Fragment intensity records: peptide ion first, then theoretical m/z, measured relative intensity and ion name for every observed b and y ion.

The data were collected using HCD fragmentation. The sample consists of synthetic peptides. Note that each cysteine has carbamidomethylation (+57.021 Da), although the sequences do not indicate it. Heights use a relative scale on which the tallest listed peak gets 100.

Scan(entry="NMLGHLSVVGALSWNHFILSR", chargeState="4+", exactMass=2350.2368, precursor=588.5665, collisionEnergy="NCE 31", mz_values=[175.119,246.091,262.151,359.175,375.235,377.189,386.727,426.723,443.748,476.258,488.319,500.609,536.788,553.255,580.304,635.388,636.846,646.023,665.030,666.339,672.365,700.875,702.725,746.405,750.410,753.371,772.446,799.944,843.460,852.440,886.489,900.002,951.508,1008.530,1072.569,1159.601,1272.685], intensity_values=[17,14,7,6,14,4,5,3,6,4,14,3,13,6,62,25,37,6,8,6,19,100,13,5,36,13,20,4,24,20,23,8,3,5,13,17,3], annotation=["y1","b2","y2","b3","y3","b7++","y6++","b8++","y7++","b9++","y4","y13+++","y8++","b5","y9++","y5","y10++","y17+++","y18+++","b6","y11++","y12++","y19+++","y20+++","y13++","b7","y6","y14++","y15++","b8","y7","y16++","b9","b10","y8","y9","y10"])

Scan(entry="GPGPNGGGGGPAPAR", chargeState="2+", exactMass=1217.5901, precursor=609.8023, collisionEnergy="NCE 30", mz_values=[155.081,175.119,212.103,343.209,423.199,504.254,511.299,532.765,568.320,625.342,682.363,708.306,739.385,796.406,876.396,910.449,1007.502,1064.523], intensity_values=[22,18,42,51,16,60,27,100,16,35,53,11,69,96,23,27,16,20], annotation=["b2","y1","b3","y3","b5","y12++","y5","y13++","y6","y7","y8","b10","y9","y10","b12","y11","y12","y13"])

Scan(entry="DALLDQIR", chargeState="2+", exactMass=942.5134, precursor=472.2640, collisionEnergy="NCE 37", mz_values=[175.119,187.071,288.203,300.155,322.690,379.232,413.239,416.262,528.266,531.289,644.373,757.457,828.494], intensity_values=[25,48,7,12,1,1,1,59,1,81,100,28,1], annotation=["y1","b2","y2","b3","y5++","y6++","b4","y3","b5","y4","y5","y6","y7"])

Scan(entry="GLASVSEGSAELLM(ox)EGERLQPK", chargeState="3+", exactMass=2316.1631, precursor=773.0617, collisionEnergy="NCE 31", mz_values=[147.113,171.113,242.150,244.166,329.182,701.346,765.403,808.919,837.430,901.951,945.467,956.516,995.002,1037.510,1038.518,1074.036,1103.551,1216.635], intensity_values=[47,81,43,75,24,18,19,10,37,17,100,13,27,47,54,28,17,38], annotation=["y1","b2","b3","y2","b4","b8","y13++","y14++","y15++","y16++","y17++","y8","y18++","b20++","y19++","y20++","y9","y10"])

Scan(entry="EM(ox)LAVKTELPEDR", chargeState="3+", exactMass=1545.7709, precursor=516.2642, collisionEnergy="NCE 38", mz_values=[175.119,258.624,277.085,290.146,315.166,390.169,395.212,419.188,461.206,494.259,516.241,543.793,560.275,579.312,629.323,629.325,635.854,688.370,709.371,758.368,789.417,859.416,918.460,987.511,1086.579,1157.616], intensity_values=[32,25,8,29,2,2,1,14,2,9,100,2,1,1,20,20,2,1,1,13,1,29,1,7,2,1], annotation=["y1","y4++","b2","y2","y5++","b3","b7++","y3","b4","y8++","y4","y9++","b5","y10++","b11++","y5","y11++","b6","y12++","y6","b7","y7","b8","y8","y9","y10"])

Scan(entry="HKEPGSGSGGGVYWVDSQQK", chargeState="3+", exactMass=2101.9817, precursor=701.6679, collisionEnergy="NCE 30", mz_values=[147.113,266.161,275.171,390.685,395.204,403.230,419.196,445.722,447.707,476.218,490.262,525.752,527.254,605.289,605.299,607.283,636.310,693.331,700.323,704.357,749.857,780.363,807.371,837.385,850.887,854.900,890.437,894.406,951.428,1050.496,1053.500,1152.568,1209.590,1213.560,1266.611,1323.633], intensity_values=[7,8,8,2,9,4,4,8,6,44,33,67,17,72,72,52,4,9,23,100,9,5,8,6,2,4,93,5,30,44,89,6,5,14,4,3], annotation=["y1","b2","y2","b8++","b3","y3","b9++","y7++","b10++","b11++","y4","b12++","y8++","y5","y10++","b13++","b6","b7","b14++","y6","b15++","b8","b16++","b9","b17++","y17++","y7","b10","b11","b12","y8","y9","y10","b13","y11","y12"])

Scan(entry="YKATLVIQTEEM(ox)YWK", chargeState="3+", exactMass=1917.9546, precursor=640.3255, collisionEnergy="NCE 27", mz_values=[147.113,289.171,292.166,333.192,338.705,363.203,395.247,451.192,459.276,464.250,496.255,501.715,509.800,565.745,577.334,622.287,643.291,676.403,712.361,772.333,789.487,878.453,886.932,901.376,917.545,1002.424,1018.593,1130.482,1147.636,1243.566,1586.777], intensity_values=[18,1,12,12,3,3,7,1,3,2,8,8,3,6,20,5,9,100,1,26,29,2,1,28,8,69,2,23,1,3,1], annotation=["y1","b5++","b2","y2","b6++","b3","b7++","y6++","b8++","b4","y3","y7++","b9++","y8++","b5","y9++","y4","b6","b12++","y5","b7","y14++","b14++","y6","b8","y7","b9","y8","b10","y9","b13"])